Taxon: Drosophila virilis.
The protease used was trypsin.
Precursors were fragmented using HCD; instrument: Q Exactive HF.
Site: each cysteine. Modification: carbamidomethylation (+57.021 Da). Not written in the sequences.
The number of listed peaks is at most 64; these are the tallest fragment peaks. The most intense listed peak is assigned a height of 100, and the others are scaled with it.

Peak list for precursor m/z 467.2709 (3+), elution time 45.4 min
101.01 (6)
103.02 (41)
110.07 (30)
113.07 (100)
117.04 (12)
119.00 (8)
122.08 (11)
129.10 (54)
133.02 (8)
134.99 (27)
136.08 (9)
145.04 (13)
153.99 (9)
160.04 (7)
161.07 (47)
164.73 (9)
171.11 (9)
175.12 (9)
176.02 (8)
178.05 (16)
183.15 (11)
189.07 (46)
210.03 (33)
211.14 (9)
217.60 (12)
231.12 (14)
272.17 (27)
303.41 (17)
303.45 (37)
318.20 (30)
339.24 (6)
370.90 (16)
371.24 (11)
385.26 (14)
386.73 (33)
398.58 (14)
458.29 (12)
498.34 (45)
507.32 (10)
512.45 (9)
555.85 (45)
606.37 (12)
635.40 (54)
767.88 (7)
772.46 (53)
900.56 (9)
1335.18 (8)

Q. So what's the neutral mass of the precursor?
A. Multiplying (m/z − 1.00728) by 3 gives a neutral mass of 1398.791 Da.

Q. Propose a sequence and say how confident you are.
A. GMTPLKHHLIPR (near certain)

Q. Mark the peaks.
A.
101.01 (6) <none>
103.02 (41) <none>
110.07 (30) <H immonium>
113.07 (100) <none>
117.04 (12) <none>
119.00 (8) <none>
122.08 (11) <none>
129.10 (54) <none>
133.02 (8) <none>
134.99 (27) <none>
136.08 (9) <none>
145.04 (13) <none>
153.99 (9) <none>
160.04 (7) <none>
161.07 (47) <a2>
164.73 (9) <none>
171.11 (9) <none>
175.12 (9) <y1>
176.02 (8) <none>
178.05 (16) <none>
183.15 (11) <PL-CO internal>
189.07 (46) <b2>
210.03 (33) <none>
211.14 (9) <PL internal>
217.60 (12) <none>
231.12 (14) <none>
272.17 (27) <y2>
303.41 (17) <none>
303.45 (37) <none>
318.20 (30) <y5++>
339.24 (6) <PLK internal>
370.90 (16) <y9+++>
371.24 (11) <none>
385.26 (14) <y3>
386.73 (33) <y6++>
398.58 (14) <none>
458.29 (12) <none>
498.34 (45) <y4>
507.32 (10) <y8++>
512.45 (9) <none>
555.85 (45) <y9++>
606.37 (12) <y10++>
635.40 (54) <y5>
767.88 (7) <none>
772.46 (53) <y6>
900.56 (9) <y7>
1335.18 (8) <none>